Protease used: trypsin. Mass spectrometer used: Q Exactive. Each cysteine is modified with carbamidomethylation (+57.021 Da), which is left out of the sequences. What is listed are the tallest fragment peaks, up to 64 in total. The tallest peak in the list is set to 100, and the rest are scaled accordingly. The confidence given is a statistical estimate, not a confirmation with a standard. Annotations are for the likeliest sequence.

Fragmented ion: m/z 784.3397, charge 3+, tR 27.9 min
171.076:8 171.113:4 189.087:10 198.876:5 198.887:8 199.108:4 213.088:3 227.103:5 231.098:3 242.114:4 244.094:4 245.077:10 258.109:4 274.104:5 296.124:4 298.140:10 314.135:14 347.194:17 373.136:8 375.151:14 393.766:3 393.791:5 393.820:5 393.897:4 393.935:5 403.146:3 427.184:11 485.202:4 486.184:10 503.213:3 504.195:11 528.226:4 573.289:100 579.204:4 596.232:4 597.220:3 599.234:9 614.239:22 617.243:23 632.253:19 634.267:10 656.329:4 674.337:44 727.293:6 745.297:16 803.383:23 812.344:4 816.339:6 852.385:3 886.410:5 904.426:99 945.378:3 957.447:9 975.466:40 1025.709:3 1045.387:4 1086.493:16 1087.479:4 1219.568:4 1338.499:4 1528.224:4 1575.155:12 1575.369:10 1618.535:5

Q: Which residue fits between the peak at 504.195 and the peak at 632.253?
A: Taking the difference yields 128.058, in agreement with glutamine (Q), residue mass 128.059.

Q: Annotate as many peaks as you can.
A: 347.19: y3, 573.29: y5, 674.34: y6, 803.38: y7, 904.43: y8, 975.47: y9, 189.09: b2, 375.15: b4, 504.20: b5, 632.25: b6, 945.38: b9, 656.33: y6-H2O, 886.41: y8-H2O, 957.45: y9-H2O, 1086.49: y10-NH3, 171.08: b2-H2O, 242.11: b3-H2O, 486.18: b5-H2O, 614.24: b6-H2O, 812.34: b8-H2O, 171.11: int PT-CO, 199.11: int PT, 213.09: int TE-H2O, 227.10: int PE, 231.10: int TE, 244.09: int DQ, 245.08: int DE, 258.11: int EQ, 274.10: int SAD, 296.12: int PTD-H2O, 298.14: int PEA, 314.14: int PTD, 373.14: int DEQ, 403.15: int SADE, 427.18: int PEAE, 617.24: int PTDSTD

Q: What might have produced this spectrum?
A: TSADEQPTDSTDQATETPEAEK
Probability: 99%

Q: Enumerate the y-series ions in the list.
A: y3, y5, y6, y7, y8 and y9.

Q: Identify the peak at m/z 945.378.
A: mz=945.378; ion=b9; description=the first 9 residues (TSADEQPTD), charge 1+

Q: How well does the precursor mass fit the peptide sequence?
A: Theory gives m/z 784.3383; the error is then +1.7 ppm.

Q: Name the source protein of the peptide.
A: WD40 repeat domain-containing protein (FUT82_12250, A0AAE6IVG8, Treponema phagedenis), residues 109 to 130 (other genes whose proteins hold it: 1).